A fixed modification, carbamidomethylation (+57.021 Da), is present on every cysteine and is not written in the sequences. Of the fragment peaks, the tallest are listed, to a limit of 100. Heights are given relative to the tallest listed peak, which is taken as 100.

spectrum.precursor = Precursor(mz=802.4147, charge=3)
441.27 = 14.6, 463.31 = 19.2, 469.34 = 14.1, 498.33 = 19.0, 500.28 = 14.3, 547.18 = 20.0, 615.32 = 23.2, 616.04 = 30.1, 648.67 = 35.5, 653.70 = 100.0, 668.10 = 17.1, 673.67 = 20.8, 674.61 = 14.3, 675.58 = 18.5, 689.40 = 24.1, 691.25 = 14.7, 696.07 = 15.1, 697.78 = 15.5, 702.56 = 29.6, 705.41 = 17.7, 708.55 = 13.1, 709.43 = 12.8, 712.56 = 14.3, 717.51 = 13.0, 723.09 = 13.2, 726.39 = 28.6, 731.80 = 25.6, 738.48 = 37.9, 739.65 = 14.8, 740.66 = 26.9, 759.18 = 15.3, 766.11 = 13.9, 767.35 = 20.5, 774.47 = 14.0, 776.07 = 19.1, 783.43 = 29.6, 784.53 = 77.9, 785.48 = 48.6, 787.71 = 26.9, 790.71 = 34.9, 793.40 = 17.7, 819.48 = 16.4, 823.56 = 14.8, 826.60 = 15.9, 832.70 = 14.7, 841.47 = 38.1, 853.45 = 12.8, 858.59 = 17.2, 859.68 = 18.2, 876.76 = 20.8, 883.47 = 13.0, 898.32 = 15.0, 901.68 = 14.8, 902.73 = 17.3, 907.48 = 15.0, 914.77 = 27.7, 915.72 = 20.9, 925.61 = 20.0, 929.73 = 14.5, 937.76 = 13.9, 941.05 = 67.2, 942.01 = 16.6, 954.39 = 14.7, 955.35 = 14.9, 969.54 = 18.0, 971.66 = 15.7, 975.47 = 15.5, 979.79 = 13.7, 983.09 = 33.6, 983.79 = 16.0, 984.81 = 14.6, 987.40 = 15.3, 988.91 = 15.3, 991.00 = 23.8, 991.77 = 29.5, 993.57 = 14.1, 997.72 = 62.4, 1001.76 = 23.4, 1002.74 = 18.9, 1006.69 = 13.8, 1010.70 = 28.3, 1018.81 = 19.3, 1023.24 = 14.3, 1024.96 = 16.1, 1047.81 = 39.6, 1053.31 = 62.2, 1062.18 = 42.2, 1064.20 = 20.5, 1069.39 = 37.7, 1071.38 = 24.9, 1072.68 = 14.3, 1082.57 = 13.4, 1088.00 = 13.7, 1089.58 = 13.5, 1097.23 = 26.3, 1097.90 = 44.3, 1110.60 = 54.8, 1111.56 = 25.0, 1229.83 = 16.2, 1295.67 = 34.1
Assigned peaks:
441.27 → y4+
498.33 → y5+ +G
841.47 → y8+ +EDV
1110.60 → y11+ +LGV
1006.69 → y19++
1082.57 → b9+
1295.67 → b11+ +NV
648.67 → b11++
983.09 → b18++
1018.81 → b19++ +A
1069.39 → b20++ +T
1111.56 → y11+ isotope
Candidates:
* TYELTDFIVNVLGVEDVGATLH (prob. 0.99)
PTMs: none
Elemental formula: C109H169N25O36
Mass error: +2.5 ppm
Bond coverage: 8 of 21
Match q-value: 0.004
Protein: Lactate utilization protein A (lutA, O07020)
Position in protein: 107-128
Taxon: Bacillus subtilis
Neutral mass: 2404.222 Da
Residues whose order the peaks leave open: T1-E3, L4-V9, N10-V11, L12-V14, E15-V17, L21-H22

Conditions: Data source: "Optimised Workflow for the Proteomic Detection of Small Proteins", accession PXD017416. Material from Bacillus subtilis subsp. subtilis str. 168 was analysed. It compares small protein enrichment on small-pore solid phase material, alternative proteases to trypsin (Lys-C, Arg-C, chymotrypsin) and a proteogenomic search database, and applies the protocol to cells grown under 14 conditions. The sample: strain: 168 trp+; material: cells; extract: trypsin digest; method: LTQ Orbitrap Elite, CID. The proteins had been digested by trypsin. Frag. method: CID. MS2 resolution: low (0.5 m/z tolerance).